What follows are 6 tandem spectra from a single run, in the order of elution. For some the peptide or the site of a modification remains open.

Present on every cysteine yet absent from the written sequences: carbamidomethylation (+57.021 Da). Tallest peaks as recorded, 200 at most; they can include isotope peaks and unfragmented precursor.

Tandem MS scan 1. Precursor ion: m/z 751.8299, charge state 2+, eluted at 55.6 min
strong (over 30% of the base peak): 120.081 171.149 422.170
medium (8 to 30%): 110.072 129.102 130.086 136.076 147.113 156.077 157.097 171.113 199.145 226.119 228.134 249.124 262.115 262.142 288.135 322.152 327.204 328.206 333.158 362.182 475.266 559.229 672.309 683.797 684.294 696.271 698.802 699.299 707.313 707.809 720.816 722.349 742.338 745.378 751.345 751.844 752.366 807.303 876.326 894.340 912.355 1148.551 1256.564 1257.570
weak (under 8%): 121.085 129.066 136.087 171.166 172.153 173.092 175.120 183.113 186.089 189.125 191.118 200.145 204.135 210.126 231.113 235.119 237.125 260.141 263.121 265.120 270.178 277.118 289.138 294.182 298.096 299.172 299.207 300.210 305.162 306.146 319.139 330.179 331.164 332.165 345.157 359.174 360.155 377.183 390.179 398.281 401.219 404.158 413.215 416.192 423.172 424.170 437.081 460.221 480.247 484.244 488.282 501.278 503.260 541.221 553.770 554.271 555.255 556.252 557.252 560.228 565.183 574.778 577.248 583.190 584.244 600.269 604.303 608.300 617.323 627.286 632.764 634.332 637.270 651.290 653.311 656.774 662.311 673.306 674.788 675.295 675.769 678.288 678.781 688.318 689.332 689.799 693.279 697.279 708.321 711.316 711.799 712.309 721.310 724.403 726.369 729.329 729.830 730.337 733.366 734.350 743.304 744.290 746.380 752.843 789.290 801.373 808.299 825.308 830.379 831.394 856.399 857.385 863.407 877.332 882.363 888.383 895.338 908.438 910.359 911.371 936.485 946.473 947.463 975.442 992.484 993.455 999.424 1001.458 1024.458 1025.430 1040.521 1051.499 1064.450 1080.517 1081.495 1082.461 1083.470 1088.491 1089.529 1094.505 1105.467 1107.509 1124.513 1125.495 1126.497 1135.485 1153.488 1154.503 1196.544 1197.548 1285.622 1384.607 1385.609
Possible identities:
1. GTFATLSELHCDK, carrying an aluminium ion in place of three protons (+23.958 Da) at an undetermined site, fairly high, 90%
Protein match: Hemoglobin subunit beta (HBB, P68871)
Ion assignments:
Imm-H	110.072
Imm-F	120.081
Imm-F 13C	121.085
y1-H2O	129.102
y1-NH3	130.086
y1	147.113
y2	262.142
b3-H2O	288.135
b3-H2O 13C	289.138
b3	306.146
b4-H2O	359.174
b4	377.183
y3-H2O	404.158
y3	422.170
y3 13C	423.172
b5-H2O	460.221
y4-H2O	541.221
y4	559.229
y4 13C	560.228
y5	672.309
y5 13C	673.306
b12 2+	678.781
precursor-NH3 2+	743.304
y6-H2O	807.303
y6	825.308
y7-H2O	894.340
y7-H2O 13C	895.338
y7	912.355
y8	1025.430
b10	1081.495

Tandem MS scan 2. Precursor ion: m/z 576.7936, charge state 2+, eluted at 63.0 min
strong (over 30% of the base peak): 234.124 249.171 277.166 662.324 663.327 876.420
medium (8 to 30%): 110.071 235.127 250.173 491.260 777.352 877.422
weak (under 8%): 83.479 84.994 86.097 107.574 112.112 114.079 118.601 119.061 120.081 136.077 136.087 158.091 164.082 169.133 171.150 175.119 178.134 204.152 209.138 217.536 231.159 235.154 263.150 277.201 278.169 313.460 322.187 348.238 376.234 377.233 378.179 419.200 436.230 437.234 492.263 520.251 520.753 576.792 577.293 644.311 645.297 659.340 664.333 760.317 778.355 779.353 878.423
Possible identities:
1. (+26)-LHVDPENFR, fairly high, 85%
2. other, very low, 15%
Modified residues: an acetaldehyde adduct on the N-terminus
Cleavages seen: 6 of 8
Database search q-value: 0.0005
Ion assignments:
Imm-L/I	86.097
Imm-H	110.071
a1	112.112
Imm-F	120.081
y1-NH3	158.091
y1	175.119
a2	249.171
a2 13C	250.173
b2	277.166
b2 13C	278.169
y2	322.187
a3	348.238
b3	376.234
y3-NH3	419.200
y3	436.230
y3 13C	437.234
b4	491.260
b4 13C	492.263
precursor 2+	576.792
precursor 2+ 13C	577.293
y5-H2O	644.311
y5-NH3	645.297
y5	662.324
y5 13C	663.327
y5 13C2	664.333
y6	777.352
y6 13C	778.355
y6 13C2	779.353
y7	876.420
y7 13C	877.422
y7 13C2	878.423

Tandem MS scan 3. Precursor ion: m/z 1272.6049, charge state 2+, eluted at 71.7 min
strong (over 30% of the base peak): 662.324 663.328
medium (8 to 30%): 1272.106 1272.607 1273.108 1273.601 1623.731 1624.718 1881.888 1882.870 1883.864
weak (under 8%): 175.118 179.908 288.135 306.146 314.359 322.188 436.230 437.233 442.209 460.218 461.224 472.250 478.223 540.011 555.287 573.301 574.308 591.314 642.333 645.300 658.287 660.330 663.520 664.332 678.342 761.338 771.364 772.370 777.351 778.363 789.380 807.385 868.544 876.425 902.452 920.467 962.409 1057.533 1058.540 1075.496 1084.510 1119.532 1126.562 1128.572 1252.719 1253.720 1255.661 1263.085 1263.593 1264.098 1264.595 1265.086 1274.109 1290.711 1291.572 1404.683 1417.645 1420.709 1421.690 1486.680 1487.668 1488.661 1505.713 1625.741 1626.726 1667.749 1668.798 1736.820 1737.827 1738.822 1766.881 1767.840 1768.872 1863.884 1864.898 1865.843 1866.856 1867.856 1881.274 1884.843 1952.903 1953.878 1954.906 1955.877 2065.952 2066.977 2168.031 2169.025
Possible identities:
1. GAFASLSELHCDKLHVDPENFR selected as M+2, fairly high, 90%
Modified residues: only the fixed ones
Cleavages seen: 7 of 21
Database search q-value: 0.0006
Protein match: Hemoglobin fetal subunit beta (P02081)
Ion assignments:
y1	175.118
internal FAS-H2O	288.135
internal FAS	306.146
y2	322.188
y3	436.230
y3 13C	437.233
y5-NH3	645.300
y5	662.324
y5 13C	663.328
y5 13C2	664.332
y6	777.351
y7	876.425
y9	1126.562
precursor-NH3 2+	1263.085
precursor-NH3 2+ 13C	1263.593
precursor-NH3 2+ 13C2	1264.098
precursor-NH3 2+ 13C3	1264.595

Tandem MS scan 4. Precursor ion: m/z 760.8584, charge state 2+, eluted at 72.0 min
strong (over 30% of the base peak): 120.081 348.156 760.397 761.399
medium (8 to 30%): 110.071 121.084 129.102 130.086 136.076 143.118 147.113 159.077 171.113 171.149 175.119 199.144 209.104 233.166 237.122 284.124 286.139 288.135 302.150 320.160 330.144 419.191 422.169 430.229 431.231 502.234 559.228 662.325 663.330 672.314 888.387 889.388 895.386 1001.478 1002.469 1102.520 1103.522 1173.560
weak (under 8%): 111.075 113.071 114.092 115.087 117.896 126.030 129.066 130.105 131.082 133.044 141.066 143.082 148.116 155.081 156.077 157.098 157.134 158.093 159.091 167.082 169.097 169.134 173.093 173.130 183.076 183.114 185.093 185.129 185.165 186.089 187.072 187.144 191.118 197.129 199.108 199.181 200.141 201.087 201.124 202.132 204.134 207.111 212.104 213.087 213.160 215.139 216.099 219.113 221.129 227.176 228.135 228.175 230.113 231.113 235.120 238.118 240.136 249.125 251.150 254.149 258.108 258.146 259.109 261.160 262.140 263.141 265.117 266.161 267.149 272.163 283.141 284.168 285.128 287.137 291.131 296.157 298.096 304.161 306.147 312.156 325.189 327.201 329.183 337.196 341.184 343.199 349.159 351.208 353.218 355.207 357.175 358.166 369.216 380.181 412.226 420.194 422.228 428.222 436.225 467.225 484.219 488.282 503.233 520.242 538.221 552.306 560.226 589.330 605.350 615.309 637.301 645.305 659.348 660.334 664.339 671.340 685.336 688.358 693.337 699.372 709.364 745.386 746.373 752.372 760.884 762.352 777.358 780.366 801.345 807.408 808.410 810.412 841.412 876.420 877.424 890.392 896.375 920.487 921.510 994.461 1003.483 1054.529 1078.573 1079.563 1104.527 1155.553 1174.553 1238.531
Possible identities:
1. (ac)-GTFATLSELHCDK, fairly high, 85%
2. other, very low, 15%
Modified residues: acetylation on the N-terminus
Cleavages seen: 10 of 12
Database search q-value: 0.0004
Protein match: Hemoglobin subunit beta (HBB, P68871)
Ion assignments:
Imm-H	110.071
Imm-H 13C	111.075
Imm-F	120.081
Imm-F 13C	121.084
y1-H2O	129.102
y1-NH3	130.086
y1-H2O 13C	130.105
Imm-C(cam)	133.044
y1	147.113
y1 13C	148.116
a2	173.093
internal LS-CO	173.130
b2-H2O	183.076
internal LS-H2O	183.114
internal TL-CO	187.144
internal FA-CO	191.118
internal TL-H2O	197.129
b2	201.087
internal LS	201.124
internal TL	215.139
internal FA	219.113
internal TF-CO	221.129
internal TF-H2O	231.113
internal TF	249.125
internal LH	251.150
y2	262.140
internal HC	298.096
a3	320.160
b3-H2O	330.144
b3	348.156
b3 13C	349.159
b4	419.191
b4 13C	420.194
y3	422.169
internal SELH	467.225
b5-H2O	502.234
b5-H2O 13C	503.233
b5	520.242
y4	559.228
y4 13C	560.226
b6-H2O	615.309
y5	672.314
y7	888.387
y7 13C	889.388
y7 13C2	890.392
y8	1001.478
y9	1102.520
y9 13C	1103.522
y9 13C2	1104.527
y10-H2O	1155.553
y10	1173.560
y10 13C	1174.553

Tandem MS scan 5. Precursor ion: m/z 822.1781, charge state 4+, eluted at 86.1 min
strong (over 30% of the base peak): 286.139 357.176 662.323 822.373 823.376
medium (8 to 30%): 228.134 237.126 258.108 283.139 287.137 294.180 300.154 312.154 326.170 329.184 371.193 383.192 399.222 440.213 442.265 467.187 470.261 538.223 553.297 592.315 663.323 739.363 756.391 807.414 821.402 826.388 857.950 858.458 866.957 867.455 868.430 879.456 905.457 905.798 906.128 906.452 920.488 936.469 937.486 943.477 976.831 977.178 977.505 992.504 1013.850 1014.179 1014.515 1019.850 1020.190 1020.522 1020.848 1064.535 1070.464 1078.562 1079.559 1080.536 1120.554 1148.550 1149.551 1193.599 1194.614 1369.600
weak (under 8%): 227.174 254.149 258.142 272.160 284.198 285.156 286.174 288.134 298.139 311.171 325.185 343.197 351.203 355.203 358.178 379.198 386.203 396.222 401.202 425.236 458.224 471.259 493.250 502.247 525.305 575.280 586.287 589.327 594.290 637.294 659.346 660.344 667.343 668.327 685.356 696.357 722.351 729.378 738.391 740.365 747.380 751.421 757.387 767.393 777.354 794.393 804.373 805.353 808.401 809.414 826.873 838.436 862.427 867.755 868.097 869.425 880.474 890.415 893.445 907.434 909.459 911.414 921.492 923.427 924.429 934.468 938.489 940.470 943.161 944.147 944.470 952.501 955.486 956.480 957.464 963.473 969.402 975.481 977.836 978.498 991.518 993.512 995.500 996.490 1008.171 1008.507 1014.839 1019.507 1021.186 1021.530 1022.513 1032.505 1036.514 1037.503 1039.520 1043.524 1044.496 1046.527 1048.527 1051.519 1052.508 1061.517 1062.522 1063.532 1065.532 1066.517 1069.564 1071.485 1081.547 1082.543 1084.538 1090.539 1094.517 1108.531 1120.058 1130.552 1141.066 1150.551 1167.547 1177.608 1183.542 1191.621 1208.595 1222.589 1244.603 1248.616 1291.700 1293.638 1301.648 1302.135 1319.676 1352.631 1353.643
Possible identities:
1. NIETIINTFHQYSVK(me3)LGHPDTLNQGEFK, very low, 30%
2. other, medium, 70%
Ion assignments:
b2	228.134
y2	294.180
a3	329.184
b3	357.176
b3 13C	358.178
b4-H2O	440.213
b4	458.224
b5-H2O	553.297
b10 2+	592.315
y6	722.351
y19 3+	747.380
y8	936.469
y24 3+	943.477
y25 3+	977.178
y25 3+ 13C	977.505
y25 3+ 13C2	977.836
y18-NH3 2+	1043.524
y9	1051.519
b18 2+	1069.564
y19 2+	1120.554
y10-H2O	1130.552
y10	1148.550
y10 13C	1149.551
y10 13C2	1150.551
b11-H2O	1293.638
y22 2+	1301.648

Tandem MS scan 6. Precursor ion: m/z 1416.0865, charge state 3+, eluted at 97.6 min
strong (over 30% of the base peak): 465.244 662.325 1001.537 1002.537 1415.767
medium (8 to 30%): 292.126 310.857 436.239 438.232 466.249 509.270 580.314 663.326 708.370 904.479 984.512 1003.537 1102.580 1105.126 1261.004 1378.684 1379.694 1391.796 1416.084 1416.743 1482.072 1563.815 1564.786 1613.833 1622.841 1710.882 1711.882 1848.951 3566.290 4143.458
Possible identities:
1. LHVDPENFRLLGNVLVCVLAHHFGKEFTPPVQAAYQK selected as M+2, low, 60%
2. LHVDPENFRLLGN(deam)VLVCVLAHHFGKEFTPPVQAAYQK selected as M+1, very low, 15%
3. LHVDPEN(deam)FRLLGNVLVCVLAHHFGKEFTPPVQAAYQK selected as M+1, very low, 15%
Protein match: Hemoglobin subunit beta (HBB, P68871)
Ion assignments, taking the likeliest candidate:
internal YQ	292.126
y3	438.232
b4	465.244
b4 13C	466.249
y4	509.270
y5	580.314
y6	708.370
y8	904.479
y9-NH3	984.512
y9	1001.537
y9 13C	1002.537
y9 13C2	1003.537
y10	1102.580
y12	1378.684
y12 13C	1379.694
y14	1563.815
b28-NH3 2+	1613.833
y15	1710.882
y15 13C	1711.882

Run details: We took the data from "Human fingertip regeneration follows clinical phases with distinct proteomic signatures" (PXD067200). The sample originates from Homo sapiens. Human fingertip amputations were treated with a silicone finger cap with a reservoir from which wound fluid was collected at regular intervals during regeneration. Wound fluid proteomes were profiled by gel-based LC-MS/MS to characterize four clinically defined regeneration phases (coagulation, hypergranulation, proliferation, epithelialization). Each wound fluid sample was separated on a gel and cut into several regions that were measured separately. Wound fluid proteins separated by gel; gel regions excised, reduced, alkylated, in-gel trypsin digested; retention time peptide standards spiked; nano-LC with trap column, 90 min gradient; Q Exactive HF data-dependent acquisition, label-free. The sample: material: wound fluid; clinical group: fingertip amputation wound; treatment: silicone finger cap. enzyme=trypsin. Instrument for these spectra: Q Exactive HF.